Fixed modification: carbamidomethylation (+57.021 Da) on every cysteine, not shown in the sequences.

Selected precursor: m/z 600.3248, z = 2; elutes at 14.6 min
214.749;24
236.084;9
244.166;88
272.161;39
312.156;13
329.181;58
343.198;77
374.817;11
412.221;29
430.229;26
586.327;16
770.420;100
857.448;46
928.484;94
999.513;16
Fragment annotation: {"586.327": "y5", "770.420": "y7", "857.448": "y8", "928.484": "y9", "999.513": "y10", "272.161": "b2", "343.198": "b3", "430.229": "b4", "412.221": "b4-H2O", "244.166": "a2"}
What it could be: {"K(lac)AASPSPQSVR": "75%"}

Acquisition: Sample source (organism): Homo sapiens. Conditions of this sample: strain: HepG2; material: cells; health: hepatoblastoma; genotype: SIRT1 knockout; extract: lysine lactylation peptide enrichment (pan anti-Kla). The digesting enzyme was trypsin. Spectra were recorded on Q Exactive HF using HCD fragmentation.